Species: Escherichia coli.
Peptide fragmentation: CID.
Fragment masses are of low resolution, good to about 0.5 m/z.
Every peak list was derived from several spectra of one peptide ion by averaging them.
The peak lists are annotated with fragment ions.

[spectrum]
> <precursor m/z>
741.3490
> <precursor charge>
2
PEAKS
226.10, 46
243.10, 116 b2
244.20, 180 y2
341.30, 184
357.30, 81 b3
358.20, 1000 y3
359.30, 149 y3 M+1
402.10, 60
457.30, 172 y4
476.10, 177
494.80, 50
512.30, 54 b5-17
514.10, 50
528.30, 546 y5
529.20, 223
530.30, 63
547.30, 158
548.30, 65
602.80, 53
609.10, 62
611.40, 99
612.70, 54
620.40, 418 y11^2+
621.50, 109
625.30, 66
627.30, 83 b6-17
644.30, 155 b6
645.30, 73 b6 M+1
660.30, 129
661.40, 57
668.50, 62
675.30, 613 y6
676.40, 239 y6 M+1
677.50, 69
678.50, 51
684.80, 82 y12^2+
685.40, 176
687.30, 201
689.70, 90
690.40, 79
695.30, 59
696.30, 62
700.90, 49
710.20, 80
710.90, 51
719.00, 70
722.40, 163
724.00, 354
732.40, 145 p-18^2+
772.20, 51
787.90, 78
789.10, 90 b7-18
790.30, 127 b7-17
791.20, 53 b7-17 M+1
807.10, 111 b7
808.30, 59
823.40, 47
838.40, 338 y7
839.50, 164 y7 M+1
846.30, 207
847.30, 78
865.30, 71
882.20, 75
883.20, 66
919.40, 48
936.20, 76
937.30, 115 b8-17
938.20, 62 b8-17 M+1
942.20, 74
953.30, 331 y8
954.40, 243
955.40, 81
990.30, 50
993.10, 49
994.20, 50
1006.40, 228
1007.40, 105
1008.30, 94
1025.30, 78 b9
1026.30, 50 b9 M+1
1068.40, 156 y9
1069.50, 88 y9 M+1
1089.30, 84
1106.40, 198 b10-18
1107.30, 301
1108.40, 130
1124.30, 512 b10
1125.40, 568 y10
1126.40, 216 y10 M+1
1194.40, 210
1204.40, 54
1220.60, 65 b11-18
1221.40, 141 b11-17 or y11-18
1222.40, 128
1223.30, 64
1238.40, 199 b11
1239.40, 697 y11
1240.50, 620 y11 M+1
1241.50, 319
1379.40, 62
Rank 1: LENGDDYFAVNPK (high)
Mods: none
Share of listed intensity explained: 58%
Cleavages seen: 11 of 12
Residues the ladder does not order: P12-K13